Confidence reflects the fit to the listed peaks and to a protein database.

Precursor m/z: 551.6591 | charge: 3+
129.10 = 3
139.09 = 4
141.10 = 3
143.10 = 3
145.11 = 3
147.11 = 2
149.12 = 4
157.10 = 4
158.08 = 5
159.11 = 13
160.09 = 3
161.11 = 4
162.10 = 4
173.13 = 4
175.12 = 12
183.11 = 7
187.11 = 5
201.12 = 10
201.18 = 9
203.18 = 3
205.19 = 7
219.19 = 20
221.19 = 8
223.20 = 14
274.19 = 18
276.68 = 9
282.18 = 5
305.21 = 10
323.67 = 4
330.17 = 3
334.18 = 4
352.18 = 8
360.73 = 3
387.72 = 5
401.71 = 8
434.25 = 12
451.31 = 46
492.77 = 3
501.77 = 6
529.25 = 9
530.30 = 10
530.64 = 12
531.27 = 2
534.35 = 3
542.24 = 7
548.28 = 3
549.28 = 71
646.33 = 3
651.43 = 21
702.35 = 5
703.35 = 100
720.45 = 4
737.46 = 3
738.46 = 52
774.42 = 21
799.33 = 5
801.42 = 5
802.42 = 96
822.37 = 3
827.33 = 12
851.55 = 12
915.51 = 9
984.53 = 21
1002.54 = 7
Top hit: (+304.21)-EDPGVISVTK(+304.21) (very strong)
PTMs: an iTRAQ 8-plex tag on the N-terminus and an iTRAQ 8-plex tag on K10; Formula: C59[13C]14H125N17[15N]2O23; Calculated mass: 1651.9606 Da; Intensity explained: 69%; Bond coverage: 9 of 9; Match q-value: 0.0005
Identified fragments:
m/z 129.10: internal GV-CO
m/z 157.10: internal GV
m/z 159.11: internal SV-CO
m/z 173.13: internal IS-CO
m/z 183.11: internal IS-H2O
m/z 187.11: internal SV
m/z 201.12: internal IS
m/z 276.68: y2^2
m/z 305.21: whole tag
m/z 360.73: y4-H2O^2
m/z 434.25: b1
m/z 451.31: y1
m/z 531.27: b2-H2O
m/z 534.35: y2-H2O
m/z 549.28: b2
m/z 646.33: b3
m/z 651.43: y3
m/z 703.35: b4
m/z 720.45: y4-H2O
m/z 738.46: y4
m/z 774.42: a5
m/z 802.42: b5
m/z 851.55: y5
m/z 915.51: b6
m/z 984.53: b7-H2O
m/z 1002.54: b7

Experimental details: The sample was sourced from Phaeodactylum tricornutum. Recorded for this sample: material: cells. Proteolytic enzyme: trypsin. Run on LTQ Orbitrap Velos.